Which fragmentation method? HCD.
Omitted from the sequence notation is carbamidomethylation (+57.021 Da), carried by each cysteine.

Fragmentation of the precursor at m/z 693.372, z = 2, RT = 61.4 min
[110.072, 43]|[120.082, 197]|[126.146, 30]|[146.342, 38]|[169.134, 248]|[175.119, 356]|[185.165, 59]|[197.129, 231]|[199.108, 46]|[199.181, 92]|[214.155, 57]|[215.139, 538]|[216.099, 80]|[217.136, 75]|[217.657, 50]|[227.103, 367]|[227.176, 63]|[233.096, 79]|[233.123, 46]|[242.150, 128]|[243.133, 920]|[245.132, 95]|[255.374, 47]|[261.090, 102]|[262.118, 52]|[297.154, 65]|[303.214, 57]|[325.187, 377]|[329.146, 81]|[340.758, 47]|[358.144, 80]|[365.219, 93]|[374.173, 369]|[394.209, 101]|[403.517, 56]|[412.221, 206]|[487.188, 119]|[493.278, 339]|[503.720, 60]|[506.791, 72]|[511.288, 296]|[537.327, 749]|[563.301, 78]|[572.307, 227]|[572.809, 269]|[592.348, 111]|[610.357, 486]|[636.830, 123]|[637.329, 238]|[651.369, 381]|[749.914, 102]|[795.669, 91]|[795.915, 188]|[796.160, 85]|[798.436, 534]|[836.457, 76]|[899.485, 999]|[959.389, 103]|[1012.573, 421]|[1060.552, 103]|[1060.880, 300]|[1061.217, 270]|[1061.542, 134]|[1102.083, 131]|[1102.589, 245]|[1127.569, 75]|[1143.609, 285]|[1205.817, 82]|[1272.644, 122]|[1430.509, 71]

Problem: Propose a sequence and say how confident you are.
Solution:
- LEMLTFNPHKR, probability 99%

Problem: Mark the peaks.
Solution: 110.072 [immonium H], 120.082 [immonium F], 175.119 [y1], 215.139 [a2], 217.136 [ML-CO internal], 233.096 [EM-CO internal], 243.133 [b2], 245.132 [ML internal], 261.090 [EM internal], 262.118 [FN internal], 303.214 [y2], 374.173 [b3], 506.791 [y8 2+], 537.327 [y4], 563.301 [y9-H2O 2+], 572.307 [y9 2+], 572.809 [y9 2+ isotope], 636.830 [y10 2+], 651.369 [y5], 798.436 [y6], 899.485 [y7], 1012.573 [y8], 1143.609 [y9], 1272.644 [y10]

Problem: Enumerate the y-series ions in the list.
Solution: y1, y2, y4, y5, y6, y7, y8, y9 and y10.

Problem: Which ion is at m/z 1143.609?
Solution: What appears at m/z 1143.609 is y9, namely the last 9 residues (MLTFNPHKR), charge 1+.

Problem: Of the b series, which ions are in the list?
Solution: b2 and b3.